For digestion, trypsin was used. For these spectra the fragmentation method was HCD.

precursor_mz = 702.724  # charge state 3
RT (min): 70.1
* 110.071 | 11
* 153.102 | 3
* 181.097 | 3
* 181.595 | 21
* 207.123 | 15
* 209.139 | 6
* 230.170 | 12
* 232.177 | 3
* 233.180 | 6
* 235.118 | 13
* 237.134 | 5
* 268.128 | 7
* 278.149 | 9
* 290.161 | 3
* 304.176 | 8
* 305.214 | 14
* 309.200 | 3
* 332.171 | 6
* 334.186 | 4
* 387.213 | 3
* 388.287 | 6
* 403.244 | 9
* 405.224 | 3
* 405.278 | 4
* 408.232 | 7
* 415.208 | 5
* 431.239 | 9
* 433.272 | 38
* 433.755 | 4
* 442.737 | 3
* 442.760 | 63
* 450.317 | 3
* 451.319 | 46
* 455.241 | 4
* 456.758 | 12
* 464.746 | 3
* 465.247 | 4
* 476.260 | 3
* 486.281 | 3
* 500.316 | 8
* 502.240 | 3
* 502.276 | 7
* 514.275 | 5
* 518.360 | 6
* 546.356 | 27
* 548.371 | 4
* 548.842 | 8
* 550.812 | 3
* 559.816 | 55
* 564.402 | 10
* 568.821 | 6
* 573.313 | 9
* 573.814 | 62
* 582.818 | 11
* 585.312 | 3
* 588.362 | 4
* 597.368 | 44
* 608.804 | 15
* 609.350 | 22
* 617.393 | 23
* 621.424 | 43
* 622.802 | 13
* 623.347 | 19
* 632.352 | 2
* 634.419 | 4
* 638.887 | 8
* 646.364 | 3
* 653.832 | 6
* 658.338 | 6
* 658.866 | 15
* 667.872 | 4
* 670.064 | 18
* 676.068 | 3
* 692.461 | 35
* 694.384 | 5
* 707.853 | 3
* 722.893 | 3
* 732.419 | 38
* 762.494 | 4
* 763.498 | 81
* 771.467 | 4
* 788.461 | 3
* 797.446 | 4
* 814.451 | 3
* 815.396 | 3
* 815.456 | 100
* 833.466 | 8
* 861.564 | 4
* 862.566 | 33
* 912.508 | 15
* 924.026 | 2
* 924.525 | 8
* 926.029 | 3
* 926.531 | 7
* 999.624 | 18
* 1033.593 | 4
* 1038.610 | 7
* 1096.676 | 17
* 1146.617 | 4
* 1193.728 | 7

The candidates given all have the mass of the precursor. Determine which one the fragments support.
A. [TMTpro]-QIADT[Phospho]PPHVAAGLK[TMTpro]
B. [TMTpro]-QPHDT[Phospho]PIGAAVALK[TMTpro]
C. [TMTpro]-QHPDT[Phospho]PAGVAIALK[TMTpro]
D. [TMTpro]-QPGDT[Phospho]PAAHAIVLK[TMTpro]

A, [TMTpro]-QIADT[Phospho]PPHVAAGLK[TMTpro]. Matches (b and y ions) = 18 for A, 3 for B, 3 for C and 3 for D.

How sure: 99%
Ions assigned: 110.071 -> Imm-H | 207.123 -> int PH-CO | 209.139 -> int HV-CO | 235.118 -> int PH | 237.134 -> int HV | 305.214 -> intact tag | 332.171 -> int PPH | 334.186 -> int PHV | 405.224 -> int PHVA | 405.278 -> a1 | 431.239 -> int PPHV | 433.272 -> b1 | 451.319 -> y1 | 476.260 -> int PHVAA | 500.316 -> y7²⁺ | 502.276 -> int PPHVA | 518.360 -> a2 | 546.356 -> b2 | 548.842 -> y8²⁺ | 564.402 -> y2 | 573.313 -> int PPHVAA | 573.814 -> b8-H3PO4²⁺ | 597.368 -> y9²⁺ | 617.393 -> b3 | 621.424 -> y3 | 622.802 -> b8²⁺ | 623.347 -> b9-H3PO4²⁺ | 638.887 -> y10-H3PO4²⁺ | 658.866 -> b10-H3PO4²⁺ | 670.064 -> precursor-H3PO4³⁺ | 692.461 -> y4 | 694.384 -> b11-H3PO4²⁺ | 707.853 -> b10²⁺ | 722.893 -> b12-H3PO4²⁺ | 732.419 -> b4 | 763.498 -> y5 | 788.461 -> y13-H3PO4²⁺ | 815.456 -> b5-H3PO4 | 862.566 -> y6 | 912.508 -> b6-H3PO4 | 999.624 -> y7 | 1096.676 -> y8 | 1146.617 -> b8-H3PO4 | 1193.728 -> y9